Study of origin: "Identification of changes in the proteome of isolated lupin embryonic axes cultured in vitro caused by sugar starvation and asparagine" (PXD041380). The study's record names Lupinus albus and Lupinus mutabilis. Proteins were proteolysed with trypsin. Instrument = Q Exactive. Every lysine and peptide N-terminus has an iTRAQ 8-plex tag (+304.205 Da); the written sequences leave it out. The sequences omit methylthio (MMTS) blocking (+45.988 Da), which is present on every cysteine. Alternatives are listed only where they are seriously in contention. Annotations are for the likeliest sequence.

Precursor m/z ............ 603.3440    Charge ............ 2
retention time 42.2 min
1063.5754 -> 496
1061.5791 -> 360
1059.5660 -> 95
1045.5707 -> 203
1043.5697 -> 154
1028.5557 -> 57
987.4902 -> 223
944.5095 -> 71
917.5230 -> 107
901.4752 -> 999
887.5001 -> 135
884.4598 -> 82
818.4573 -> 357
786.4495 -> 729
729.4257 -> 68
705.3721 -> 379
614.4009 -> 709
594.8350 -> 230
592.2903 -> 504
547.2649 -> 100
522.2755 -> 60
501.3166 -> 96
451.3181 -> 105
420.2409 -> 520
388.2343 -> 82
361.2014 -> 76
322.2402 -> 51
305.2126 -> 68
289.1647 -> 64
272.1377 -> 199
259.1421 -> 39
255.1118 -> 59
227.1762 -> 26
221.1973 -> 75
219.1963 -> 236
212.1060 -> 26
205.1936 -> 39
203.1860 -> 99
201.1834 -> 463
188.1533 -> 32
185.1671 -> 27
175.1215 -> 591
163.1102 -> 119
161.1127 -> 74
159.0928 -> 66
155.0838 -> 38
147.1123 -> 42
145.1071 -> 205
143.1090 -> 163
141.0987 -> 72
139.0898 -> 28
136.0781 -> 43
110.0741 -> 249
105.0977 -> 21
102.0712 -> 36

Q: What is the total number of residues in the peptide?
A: A total of 8 residues.

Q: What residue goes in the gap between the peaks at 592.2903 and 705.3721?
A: They sit 113.0818 apart, and that matches leucine or isoleucine (L/I) (residue mass 113.0841).

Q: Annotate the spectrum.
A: [(175.12, "y_1"), (289.16, "y_2"), (388.23, "y_3"), (501.32, "y_4"), (614.40, "y_5"), (729.43, "y_6"), (786.45, "y_7"), (420.24, "b_1"), (592.29, "b_3"), (705.37, "b_4"), (818.46, "b_5"), (917.52, "b_6"), (272.14, "y_2-NH3"), (594.84, "prec-NH3++"), (227.18, "int. LL"), (305.21, "intact tag")]

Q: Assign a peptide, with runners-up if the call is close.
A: DGDLLVNR
Reliability: 99%